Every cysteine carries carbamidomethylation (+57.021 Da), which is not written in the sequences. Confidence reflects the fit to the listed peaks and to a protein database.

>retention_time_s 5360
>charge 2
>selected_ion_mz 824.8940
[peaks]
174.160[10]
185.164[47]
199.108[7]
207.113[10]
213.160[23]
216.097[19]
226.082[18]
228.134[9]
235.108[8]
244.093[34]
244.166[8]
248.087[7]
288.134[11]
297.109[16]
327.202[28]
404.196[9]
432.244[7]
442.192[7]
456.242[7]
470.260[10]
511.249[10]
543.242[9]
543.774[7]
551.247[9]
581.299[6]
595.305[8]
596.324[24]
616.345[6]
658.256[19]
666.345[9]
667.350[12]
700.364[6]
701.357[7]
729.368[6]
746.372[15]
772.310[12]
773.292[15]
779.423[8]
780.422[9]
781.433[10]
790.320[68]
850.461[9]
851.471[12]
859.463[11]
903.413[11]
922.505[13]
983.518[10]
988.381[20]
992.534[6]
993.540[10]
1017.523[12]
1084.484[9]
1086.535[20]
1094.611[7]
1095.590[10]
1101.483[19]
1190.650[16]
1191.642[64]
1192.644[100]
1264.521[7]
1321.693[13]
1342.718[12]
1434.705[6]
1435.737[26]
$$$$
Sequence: FSALQQALPTENTDN - 0.80
Precursor neutral mass: 1647.773 Da
Fragment annotation: y7 790.32, y7-17 773.29, b7 746.37, y7-18 772.31, b3-18 288.13, b8 859.46, y8 903.41, a2 207.11, y10-18 1084.48, b2 235.11, y2 248.09

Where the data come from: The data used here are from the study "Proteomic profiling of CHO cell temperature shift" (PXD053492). The biological source of the sample is Cricetulus griseus. Sample details: strain: CHO-K1 (monoclonal antibody producing); material: cells; medium: SFM-II; treatment: temperature shift to 31 °C. Enzymatic digestion was performed using trypsin. Peptides were fragmented with HCD and the spectra were recorded on Orbitrap Eclipse.